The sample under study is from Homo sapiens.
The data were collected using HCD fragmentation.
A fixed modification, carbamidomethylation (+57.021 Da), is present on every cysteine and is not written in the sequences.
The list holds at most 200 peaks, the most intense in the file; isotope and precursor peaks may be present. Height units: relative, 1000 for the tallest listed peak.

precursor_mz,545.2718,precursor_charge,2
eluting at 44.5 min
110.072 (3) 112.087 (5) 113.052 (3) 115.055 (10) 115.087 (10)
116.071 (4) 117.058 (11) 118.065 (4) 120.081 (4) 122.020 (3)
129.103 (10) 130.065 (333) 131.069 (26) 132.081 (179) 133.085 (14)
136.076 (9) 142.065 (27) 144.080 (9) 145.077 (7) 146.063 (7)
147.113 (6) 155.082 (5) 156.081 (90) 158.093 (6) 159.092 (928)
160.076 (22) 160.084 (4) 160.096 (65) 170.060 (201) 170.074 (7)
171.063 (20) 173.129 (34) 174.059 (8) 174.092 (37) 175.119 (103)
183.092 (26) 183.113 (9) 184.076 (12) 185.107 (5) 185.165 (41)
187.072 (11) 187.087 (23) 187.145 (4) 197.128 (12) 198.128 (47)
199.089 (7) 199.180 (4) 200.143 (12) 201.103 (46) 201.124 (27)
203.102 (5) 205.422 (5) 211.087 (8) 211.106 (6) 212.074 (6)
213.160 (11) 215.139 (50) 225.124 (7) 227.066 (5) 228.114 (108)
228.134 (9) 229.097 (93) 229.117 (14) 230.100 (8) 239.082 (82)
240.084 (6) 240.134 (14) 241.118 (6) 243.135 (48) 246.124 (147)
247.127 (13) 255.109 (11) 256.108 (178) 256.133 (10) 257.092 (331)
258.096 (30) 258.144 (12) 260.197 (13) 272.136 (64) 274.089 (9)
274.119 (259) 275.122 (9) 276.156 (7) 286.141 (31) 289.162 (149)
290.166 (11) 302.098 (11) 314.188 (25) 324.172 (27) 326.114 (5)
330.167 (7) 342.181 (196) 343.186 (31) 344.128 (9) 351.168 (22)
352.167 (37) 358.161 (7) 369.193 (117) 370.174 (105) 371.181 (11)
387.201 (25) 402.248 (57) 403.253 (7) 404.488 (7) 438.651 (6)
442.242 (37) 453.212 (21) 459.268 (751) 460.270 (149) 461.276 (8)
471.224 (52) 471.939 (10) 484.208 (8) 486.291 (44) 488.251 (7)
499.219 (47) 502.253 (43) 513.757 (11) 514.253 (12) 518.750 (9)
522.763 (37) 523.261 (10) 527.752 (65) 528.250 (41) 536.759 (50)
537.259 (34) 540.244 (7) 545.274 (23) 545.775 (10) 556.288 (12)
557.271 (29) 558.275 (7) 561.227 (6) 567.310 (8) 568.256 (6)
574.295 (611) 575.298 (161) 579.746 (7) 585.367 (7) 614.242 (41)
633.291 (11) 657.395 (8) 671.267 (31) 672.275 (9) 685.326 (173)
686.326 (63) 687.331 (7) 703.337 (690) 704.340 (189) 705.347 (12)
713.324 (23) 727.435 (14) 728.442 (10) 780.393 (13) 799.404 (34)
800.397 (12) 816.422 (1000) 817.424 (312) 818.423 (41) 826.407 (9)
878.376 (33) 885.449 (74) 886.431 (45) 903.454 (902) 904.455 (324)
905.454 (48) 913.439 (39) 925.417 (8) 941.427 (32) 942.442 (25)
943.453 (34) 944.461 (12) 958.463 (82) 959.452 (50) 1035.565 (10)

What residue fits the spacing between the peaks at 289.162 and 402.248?
The spacing of 113.086 matches leucine or isoleucine (L/I), whose residue mass is 113.084.

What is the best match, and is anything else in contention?
WSLEDGLNR 99%

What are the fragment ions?
y1 (175.119) | y2 (289.162) | y3 (402.248) | y4 (459.268) | y5 (574.295) | y6 (703.337) | y7 (816.422) | y8 (903.454) | b2 (274.119) | b3 (387.201) | y1-NH3 (158.093) | y2-NH3 (272.136) | y4-NH3 (442.242) | y5-H2O (556.288) | y5-NH3 (557.271) | y6-H2O (685.326) | y8-H2O (885.449) | y8-NH3 (886.431) | b2-H2O (256.108) | b3-H2O (369.193) | a2 (246.124) | p-NH3(2+) (536.759) | p(2+) (545.274) | internal SL-CO (173.129) | internal SL-H2O (183.113) | internal SL (201.124) | internal LE-CO (215.139) | internal LE-H2O (225.124) | internal LN (228.134) | internal LE (243.135) | internal DGL (286.141) | internal EDG (302.098) | internal SLE (330.167) | internal LED (358.161) | Imm-R-NH3 (112.087) | Imm-W (159.092) | Imm-W isotope (160.096) | a2 isotope (247.127) | b2 isotope (275.122) | y2 isotope (290.166) | y3 isotope (403.253) | y4 isotope (460.270) | y4 2nd isotope (461.276) | p-NH3(2+) isotope (537.259) | p(2+) isotope (545.775) | y5-NH3 isotope (558.275) | y5 isotope (575.298) | y6-H2O isotope (686.326) | y6-H2O 2nd isotope (687.331) | y6 isotope (704.340) | y6 2nd isotope (705.347) | y7 isotope (817.424) | y7 2nd isotope (818.423) | y8 isotope (904.455) | y8 2nd isotope (905.454)

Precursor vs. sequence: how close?
Using the theoretical m/z of 545.2698, one obtains an error of +3.6 ppm.